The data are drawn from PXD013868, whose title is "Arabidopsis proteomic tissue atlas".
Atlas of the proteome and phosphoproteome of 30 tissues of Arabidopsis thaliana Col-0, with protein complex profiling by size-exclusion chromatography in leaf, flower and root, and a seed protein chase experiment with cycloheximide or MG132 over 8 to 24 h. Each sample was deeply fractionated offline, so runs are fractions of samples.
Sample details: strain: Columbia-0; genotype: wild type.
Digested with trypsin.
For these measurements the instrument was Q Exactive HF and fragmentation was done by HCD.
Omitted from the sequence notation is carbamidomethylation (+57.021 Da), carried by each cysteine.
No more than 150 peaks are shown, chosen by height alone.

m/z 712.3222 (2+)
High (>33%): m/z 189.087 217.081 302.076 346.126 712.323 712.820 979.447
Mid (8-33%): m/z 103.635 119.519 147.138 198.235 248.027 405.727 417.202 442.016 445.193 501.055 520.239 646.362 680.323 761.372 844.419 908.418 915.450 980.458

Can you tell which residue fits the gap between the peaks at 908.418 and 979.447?
The spacing comes out at 71.029. That corresponds to alanine (A), residue mass 71.037.

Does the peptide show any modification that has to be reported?
Yes (oxidation on M6).

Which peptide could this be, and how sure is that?
SEEVAM(+15.99)DDDLKR
ID confidence: almost certain
Next best: none in contention

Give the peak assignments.
mz,ion
189.09,a(2)
217.08,b(2)
346.13,b(3)
445.19,b(4)
646.36,y(5)
680.32,precursor-CH4SO++
712.32,precursor++
712.82,precursor++ isotope
761.37,y(6)
844.42,y(7)-CH4SO
908.42,y(7)
915.45,y(8)-CH4SO
979.45,y(8)
980.46,y(8) isotope

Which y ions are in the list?
y5, y6, y7 and y8.